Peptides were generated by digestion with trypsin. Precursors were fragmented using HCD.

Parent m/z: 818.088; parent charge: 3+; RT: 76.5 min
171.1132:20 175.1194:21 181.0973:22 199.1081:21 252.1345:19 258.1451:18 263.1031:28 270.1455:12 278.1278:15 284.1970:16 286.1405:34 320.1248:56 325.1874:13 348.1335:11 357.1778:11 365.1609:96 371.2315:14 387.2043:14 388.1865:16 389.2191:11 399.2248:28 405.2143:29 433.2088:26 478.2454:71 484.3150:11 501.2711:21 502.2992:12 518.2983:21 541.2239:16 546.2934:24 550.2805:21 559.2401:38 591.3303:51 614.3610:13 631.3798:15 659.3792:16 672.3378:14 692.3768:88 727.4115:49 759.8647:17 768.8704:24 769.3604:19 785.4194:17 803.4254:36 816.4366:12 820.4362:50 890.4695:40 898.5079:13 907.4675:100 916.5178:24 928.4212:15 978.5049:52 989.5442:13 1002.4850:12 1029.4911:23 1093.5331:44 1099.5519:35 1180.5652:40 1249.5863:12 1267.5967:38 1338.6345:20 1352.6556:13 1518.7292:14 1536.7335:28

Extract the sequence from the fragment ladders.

The neutral mass calculated from the precursor m/z 818.088 and charge 3+ is 2451.242 Da.

The y ions, taken from the C-terminus, build up from water plus a proton (19.018):
y1 175.1194: +156.1016 = R
y2 278.1278: +103.0084 = C
y3 365.1609: +87.0331 = S
y4 478.2454: +113.0845 = L/I
y5 591.3303: +113.0849 = L/I
y6 692.3768: +101.0465 = T
y7 820.4362: +128.0594 = Q
y8 907.4675: +87.0313 = S
y9 978.5049: +71.0374 = A
y10 1093.5331: +115.0282 = D
y11 1180.5652: +87.0321 = S
y12 1267.5967: +87.0315 = S
y13 1338.6345: +71.0378 = A
y15 1536.7335: +198.0990 = perhaps P + T (order unknown)
From the last y ion to the whole peptide (MH+): 915.52 = unidentified residues

b ions, from the N-terminus, starting at a proton (1.007):
b2 263.1031: +262.0958 = perhaps D + F, or M + M (order unknown)
b3 320.1248: +57.0217 = G
b4 433.2088: +113.0840 = L/I
b5 546.2934: +113.0846 = L/I
b6 659.3792: +113.0858 = L/I
b8 803.4254: +144.0462 = perhaps G + S (order unknown)
b9 916.5178: +113.0924 = L/I

Together the steps give <262.0958>GLLL<144.0462>L<198.0990>ASSDASQTLLSCR, with each open stretch written as its mass. Mass does not tell L from I, so L stands for either.

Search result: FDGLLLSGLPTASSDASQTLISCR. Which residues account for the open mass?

FD weighs 262.095, for the gap of 262.0958.
SG weighs 144.053, for the gap of 144.0462.
PT weighs 198.100, for the gap of 198.0990.
Peptide mass: 2451.232 Da (calculated).

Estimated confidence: 0.99
Peak assignments: 171.1132 int(GL), 175.1194 y(1), 181.0973 int(PT-H2O), 199.1081 int(PT), 252.1345 int(PTA-H2O), 258.1451 int(LSG), 263.1031 b(2), 270.1455 int(PTA), 278.1278 y(2), 284.1970 int(GLL), 286.1405 int(DGL), 320.1248 b(3), 348.1335 y(3)-NH3, 357.1778 int(PTAS), 365.1609 y(3), 371.2315 int(LLSG), 388.1865 int(ASQT), 399.2248 int(DGLL), 405.2143 a(4), 433.2088 b(4), 478.2454 y(4), 518.2983 a(5), 546.2934 b(5), 559.2401 int(PTASSD), 591.3303 y(5), 631.3798 a(6), 659.3792 b(6), 692.3768 y(6), 759.8647 y(15)-H2O^2, 768.8704 y(15)^2, 785.4194 b(8)-H2O, 803.4254 b(8), 820.4362 y(7), 898.5079 b(9)-H2O, 907.4675 y(8), 916.5178 b(9), 978.5049 y(9), 1093.5331 y(10), 1180.5652 y(11), 1249.5863 y(12)-H2O, 1267.5967 y(12), 1338.6345 y(13), 1518.7292 y(15)-H2O, 1536.7335 y(15)